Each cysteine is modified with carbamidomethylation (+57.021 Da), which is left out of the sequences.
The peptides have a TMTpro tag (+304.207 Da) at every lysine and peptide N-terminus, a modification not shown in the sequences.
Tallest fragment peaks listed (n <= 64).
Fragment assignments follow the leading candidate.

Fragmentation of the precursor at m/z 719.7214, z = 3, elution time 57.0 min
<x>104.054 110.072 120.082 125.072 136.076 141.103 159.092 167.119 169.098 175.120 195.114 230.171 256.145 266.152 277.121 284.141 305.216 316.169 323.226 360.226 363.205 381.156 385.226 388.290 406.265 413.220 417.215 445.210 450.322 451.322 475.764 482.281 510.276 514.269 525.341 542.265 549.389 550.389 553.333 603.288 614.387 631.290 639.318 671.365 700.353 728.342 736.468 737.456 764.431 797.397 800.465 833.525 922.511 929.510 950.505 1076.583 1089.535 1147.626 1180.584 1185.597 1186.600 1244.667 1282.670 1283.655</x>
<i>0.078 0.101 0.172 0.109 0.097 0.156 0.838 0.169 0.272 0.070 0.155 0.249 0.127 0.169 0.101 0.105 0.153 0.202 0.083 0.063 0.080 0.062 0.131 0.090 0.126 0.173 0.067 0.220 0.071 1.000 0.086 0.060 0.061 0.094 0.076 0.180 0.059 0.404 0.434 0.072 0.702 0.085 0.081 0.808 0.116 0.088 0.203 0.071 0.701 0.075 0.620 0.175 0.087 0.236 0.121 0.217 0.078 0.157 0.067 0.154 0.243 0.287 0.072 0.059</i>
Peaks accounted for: 451.322 = y1, 550.389 = y2, 736.468 = y3, 833.525 = y4, 406.265 = b1, 553.333 = b2, 764.431 = b4, 950.505 = b5, 360.226 = y3-NH3^2, 525.341 = a2, 922.511 = a5, 104.054 = imm M, 120.082 = imm F, 159.092 = imm W, 305.216 = tag ion
Assignment: TFPNWMENPWVK
Confidence in the match: 99%
Mods: only the fixed ones; Elemental formula: C90[13C]14H151N19[15N]4O24S; Error: +2.3 ppm; Source protein: Ephrin type-B receptor 2 (Ephb2, P54763); Stretches of unproven order: P3-N4, M6-N8

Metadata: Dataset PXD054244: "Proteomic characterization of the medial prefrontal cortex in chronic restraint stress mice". Taxonomy: Mus musculus. Medial prefrontal cortex lysed in SDS buffer with protease inhibitors, reduced with DTT, alkylated with iodoacetamide, acetone precipitated, digested, TMT labelled; LC-MS/MS on Orbitrap Fusion Lumos. Protease used: trypsin. The instrument in this experiment was Orbitrap Fusion Lumos.